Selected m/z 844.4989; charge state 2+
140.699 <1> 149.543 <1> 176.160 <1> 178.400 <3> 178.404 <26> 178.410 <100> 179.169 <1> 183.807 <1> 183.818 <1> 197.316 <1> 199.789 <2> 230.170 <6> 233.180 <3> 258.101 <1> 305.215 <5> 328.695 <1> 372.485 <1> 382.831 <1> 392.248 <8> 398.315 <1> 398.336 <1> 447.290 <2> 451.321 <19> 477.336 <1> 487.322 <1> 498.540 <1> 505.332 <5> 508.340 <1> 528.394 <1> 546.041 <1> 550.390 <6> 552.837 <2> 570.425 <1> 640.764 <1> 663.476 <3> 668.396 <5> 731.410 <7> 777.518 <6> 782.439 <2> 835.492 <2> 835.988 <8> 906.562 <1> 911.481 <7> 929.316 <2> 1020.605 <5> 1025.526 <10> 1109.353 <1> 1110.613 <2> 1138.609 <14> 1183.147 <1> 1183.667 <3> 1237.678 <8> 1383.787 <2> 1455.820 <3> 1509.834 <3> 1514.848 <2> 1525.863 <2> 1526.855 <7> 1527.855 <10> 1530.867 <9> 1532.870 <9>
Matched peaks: y1 451.321; y2 550.390; y3 663.476; y4 777.518; y5 906.562; y6 1020.605; y7 1183.667; b1 392.248; b2 505.332; b3 668.396; b4 782.439; b5 911.481; b6 1025.526; b7 1138.609; b8 1237.678; b2-H2O 487.322; a2 477.336; a7 1110.613; precursor-H2O++ 835.492; precursor-NH3++ 835.988; whole tag 305.215
First choice: [+304.2071]-SLYNENLVK[+304.2071]
ID confidence: 99%
Formula: C64[13C]14H128N14[15N]4O22; Precursor mass error: +1.8 ppm; Matched intensity: 35%; Protein match: eIF5-mimic protein 2 (BZW1, Q7L1Q6); Organism: Homo sapiens; Order not shown by the fragments: none

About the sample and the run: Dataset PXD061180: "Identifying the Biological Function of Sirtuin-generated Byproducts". Taxonomy: Homo sapiens. Sample conditions: strain: HCT116; material: cell lysate; extract: soluble fraction after 48-58 °C heat gradient; multiplexed treatments: water control, O-acetyl-ADP-ribose, ADP-ribose, nicotinamide, NAD, AMP (1 mM each). Proteins were proteolysed with trypsin. Fragment spectra were generated by HCD and measured on Orbitrap Fusion Lumos.